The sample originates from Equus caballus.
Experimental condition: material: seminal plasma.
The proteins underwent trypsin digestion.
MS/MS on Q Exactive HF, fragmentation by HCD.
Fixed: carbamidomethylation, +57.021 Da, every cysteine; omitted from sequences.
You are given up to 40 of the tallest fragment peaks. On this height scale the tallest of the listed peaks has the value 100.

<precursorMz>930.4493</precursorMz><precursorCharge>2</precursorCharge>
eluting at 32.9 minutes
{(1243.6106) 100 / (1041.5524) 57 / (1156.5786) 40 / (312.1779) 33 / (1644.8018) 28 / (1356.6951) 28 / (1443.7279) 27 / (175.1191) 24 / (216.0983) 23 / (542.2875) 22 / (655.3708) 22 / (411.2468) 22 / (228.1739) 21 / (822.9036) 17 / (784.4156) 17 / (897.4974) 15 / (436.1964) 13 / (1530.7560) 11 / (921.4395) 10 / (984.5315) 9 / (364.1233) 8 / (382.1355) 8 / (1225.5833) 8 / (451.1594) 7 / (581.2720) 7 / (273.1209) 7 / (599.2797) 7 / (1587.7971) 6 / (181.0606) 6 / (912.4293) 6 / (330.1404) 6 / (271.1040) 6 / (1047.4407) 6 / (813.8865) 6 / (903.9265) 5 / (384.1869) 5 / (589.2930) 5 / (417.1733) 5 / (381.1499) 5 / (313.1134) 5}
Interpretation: SQGGSSLSDGSLELMVHR [0.99]
Modified residues: none
Calculated mass: 1858.8843 Da
Mass error: -0.1 ppm
Protein's organism: Equus caballus
Observed mass: 1858.884 Da
What each peak is:
- y1, 175.12
- y2, 312.18
- y3, 411.25
- y4, 542.29
- y5, 655.37
- y6, 784.42
- y7, 897.50
- y8, 984.53
- y9, 1041.55
- y10, 1156.58
- y11, 1243.61
- y12, 1356.70
- y13, 1443.73
- y14, 1530.76
- y16, 1644.80
- y16 2+, 822.90
- b2, 216.10
- b3, 273.12
- b4, 330.14
- b5, 417.17
- b4-NH3, 313.11
- b7-H2O, 599.28
- parent-H2O 2+, 921.44